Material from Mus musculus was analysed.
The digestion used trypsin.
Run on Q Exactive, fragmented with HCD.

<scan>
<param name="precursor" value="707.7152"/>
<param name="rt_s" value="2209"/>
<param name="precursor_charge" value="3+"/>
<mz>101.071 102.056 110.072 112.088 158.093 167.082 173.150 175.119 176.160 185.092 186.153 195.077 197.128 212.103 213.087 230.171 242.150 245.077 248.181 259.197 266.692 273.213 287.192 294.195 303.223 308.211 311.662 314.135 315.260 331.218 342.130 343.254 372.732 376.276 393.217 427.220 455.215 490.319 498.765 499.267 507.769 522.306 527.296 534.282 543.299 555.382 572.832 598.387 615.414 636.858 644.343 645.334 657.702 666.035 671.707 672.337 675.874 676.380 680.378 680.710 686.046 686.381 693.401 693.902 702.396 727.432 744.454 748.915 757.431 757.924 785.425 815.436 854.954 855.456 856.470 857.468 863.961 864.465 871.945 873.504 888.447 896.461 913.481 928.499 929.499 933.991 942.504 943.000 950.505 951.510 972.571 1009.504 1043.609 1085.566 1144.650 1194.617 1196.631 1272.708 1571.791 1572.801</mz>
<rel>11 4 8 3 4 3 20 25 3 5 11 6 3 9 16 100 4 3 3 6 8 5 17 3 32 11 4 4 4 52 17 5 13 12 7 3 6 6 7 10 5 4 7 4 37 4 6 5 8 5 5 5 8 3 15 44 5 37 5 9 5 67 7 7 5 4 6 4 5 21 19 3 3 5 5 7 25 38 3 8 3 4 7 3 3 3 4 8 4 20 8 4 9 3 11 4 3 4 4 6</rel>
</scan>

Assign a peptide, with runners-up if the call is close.
#1 (tmt)-TPDELQTAVEEM(ox)K(tmt)R | 99%

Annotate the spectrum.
{"imm. Q": 101.071, "imm. E": 102.056, "imm. R-NH3": 112.088, "y1-NH3": 158.093, "y1": 175.119, "intact tag": 230.171, "y2++": 266.692, "a1": 303.223, "b1": 331.218, "int PDE": 342.130, "int PDEL": 455.215, "b3": 543.299, "y3-CH4SO": 615.414, "a4": 644.343, "b4": 672.337, "precursor-CH4SO+++": 686.381, "y4-CH4SO": 744.454, "a5": 757.431, "b5": 785.425, "y5-CH4SO": 873.504, "b6-NH3": 896.461, "b6": 913.481, "y6-CH4SO": 972.571, "y7-CH4SO": 1043.609, "b8": 1085.566, "y8-CH4SO": 1144.650, "y9-CH4SO": 1272.708}

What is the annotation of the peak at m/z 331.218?
mz=331.218; ion=b1; description=the first residue (T), charge 1+